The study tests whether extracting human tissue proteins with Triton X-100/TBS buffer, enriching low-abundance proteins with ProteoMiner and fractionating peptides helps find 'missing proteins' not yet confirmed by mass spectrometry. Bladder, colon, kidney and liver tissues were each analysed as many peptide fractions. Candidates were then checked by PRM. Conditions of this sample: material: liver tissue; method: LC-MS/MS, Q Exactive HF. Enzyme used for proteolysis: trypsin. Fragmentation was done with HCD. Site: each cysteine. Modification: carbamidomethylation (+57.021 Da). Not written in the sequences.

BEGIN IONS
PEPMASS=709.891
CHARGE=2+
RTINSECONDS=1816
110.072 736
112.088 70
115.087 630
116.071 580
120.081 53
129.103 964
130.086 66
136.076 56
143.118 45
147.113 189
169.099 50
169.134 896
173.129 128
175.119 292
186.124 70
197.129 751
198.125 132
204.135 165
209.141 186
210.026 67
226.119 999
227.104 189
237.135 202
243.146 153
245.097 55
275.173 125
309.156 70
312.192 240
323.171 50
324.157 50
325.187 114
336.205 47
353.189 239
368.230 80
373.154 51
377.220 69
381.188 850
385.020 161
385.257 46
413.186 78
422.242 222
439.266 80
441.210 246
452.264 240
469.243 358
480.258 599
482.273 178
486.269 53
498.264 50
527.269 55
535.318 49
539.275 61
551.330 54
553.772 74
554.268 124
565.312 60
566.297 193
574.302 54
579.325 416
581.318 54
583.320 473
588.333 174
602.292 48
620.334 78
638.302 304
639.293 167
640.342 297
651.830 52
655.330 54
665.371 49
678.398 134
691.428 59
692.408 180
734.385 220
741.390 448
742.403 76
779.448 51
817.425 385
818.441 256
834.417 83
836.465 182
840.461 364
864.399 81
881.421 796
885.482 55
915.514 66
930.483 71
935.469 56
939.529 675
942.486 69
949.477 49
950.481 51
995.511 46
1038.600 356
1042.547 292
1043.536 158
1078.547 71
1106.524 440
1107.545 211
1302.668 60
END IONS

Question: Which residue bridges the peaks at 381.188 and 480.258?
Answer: For a gap of 99.070, the match is valine (V), with residue mass 99.068.

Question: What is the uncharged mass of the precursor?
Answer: 1417.767 Da, obtained as 2 × (m/z − 1.00728).

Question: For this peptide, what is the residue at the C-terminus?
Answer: It is lysine (K).

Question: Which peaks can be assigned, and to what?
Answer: 147.113 -> y1+ | 204.135 -> y2+ | 275.173 -> y3+ | 486.269 -> y5+ | 583.320 -> y6+ | 640.342 -> y7+ | 741.390 -> y8+ | 840.461 -> y9+ | 939.529 -> y10+ | 1038.600 -> y11+ | 588.333 -> y12++ | 381.188 -> b4+ | 480.258 -> b5+ | 579.325 -> b6+ | 678.398 -> b7+ | 779.448 -> b8+ | 836.465 -> b9+ | 129.103 -> y1-H2O+ | 130.086 -> y1-NH3+ | 186.124 -> y2-H2O+ | 469.243 -> y5-NH3+ | 566.297 -> y6-NH3+ | 226.119 -> b3-H2O+ | 915.514 -> b10-H2O+ | 452.264 -> a5+ | 551.330 -> a6+ | 309.156 -> PPN internal | 336.205 -> VHV internal | 110.072 -> Imm-H

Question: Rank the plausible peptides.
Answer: SGVHVVVTGPPNAGK [near certain]

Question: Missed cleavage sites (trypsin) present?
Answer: It has none.

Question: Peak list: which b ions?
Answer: b4, b5, b6, b7, b8 and b9.

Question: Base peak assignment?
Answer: m/z 226.119 corresponds to b3-H2O+, i.e. the first 3 residues (SGV), charge 1+ after loss of water.